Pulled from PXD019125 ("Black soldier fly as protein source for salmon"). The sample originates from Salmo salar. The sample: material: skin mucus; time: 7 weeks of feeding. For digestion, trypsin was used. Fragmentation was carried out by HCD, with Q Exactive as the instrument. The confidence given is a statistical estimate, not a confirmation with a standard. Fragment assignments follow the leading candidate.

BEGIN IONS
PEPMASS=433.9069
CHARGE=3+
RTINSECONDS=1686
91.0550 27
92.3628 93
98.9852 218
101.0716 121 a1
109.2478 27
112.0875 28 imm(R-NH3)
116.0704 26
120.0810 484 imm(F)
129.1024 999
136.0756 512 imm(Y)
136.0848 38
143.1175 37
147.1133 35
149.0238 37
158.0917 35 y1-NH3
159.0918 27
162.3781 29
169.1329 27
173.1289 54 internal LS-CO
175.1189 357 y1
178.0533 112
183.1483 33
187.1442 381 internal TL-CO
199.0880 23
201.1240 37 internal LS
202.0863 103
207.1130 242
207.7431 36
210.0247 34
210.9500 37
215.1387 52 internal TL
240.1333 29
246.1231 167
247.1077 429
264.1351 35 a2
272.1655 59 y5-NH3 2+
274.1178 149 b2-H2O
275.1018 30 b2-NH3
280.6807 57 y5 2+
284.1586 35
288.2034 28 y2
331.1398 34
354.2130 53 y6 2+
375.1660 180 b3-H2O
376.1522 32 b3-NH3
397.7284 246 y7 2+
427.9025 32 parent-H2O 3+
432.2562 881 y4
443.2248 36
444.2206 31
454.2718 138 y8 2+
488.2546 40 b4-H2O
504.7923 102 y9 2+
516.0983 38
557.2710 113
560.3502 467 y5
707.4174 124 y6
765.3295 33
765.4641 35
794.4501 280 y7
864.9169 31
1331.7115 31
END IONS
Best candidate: QYTLSFKGSIR
Est. probability: 99%
PTMs: none; Precursor mass error: +0.4 ppm; Matched intensity: 60%; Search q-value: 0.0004; Observed mass: 1298.699 Da